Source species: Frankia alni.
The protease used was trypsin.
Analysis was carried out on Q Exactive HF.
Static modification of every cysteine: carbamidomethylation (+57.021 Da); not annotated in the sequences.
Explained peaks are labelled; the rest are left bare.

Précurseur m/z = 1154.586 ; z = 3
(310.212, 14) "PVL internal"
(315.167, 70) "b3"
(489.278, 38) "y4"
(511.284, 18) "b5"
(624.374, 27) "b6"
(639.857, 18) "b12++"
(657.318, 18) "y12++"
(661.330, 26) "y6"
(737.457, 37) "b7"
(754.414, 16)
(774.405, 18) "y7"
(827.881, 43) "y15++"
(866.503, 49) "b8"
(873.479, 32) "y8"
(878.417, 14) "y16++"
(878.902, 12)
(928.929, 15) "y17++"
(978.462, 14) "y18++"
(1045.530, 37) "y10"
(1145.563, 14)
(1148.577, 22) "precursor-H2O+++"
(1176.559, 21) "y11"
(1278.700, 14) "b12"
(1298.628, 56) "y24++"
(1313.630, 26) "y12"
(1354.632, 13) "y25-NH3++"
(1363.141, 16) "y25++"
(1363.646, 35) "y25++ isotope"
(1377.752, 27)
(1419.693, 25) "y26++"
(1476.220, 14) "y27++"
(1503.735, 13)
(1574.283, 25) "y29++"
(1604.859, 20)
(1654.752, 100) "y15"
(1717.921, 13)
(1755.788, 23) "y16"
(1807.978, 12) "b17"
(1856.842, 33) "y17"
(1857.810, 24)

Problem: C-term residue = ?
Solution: It is arginine (R).

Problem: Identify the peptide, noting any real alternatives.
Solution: KADPVLLEPLMAVEVTTPEDHMGDVIGDLNSR
How sure: very strong

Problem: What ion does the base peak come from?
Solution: The ion y15 gives the peak at m/z 1654.752; it corresponds to the last 15 residues (PEDHMGDVIGDLNSR), charge 1+.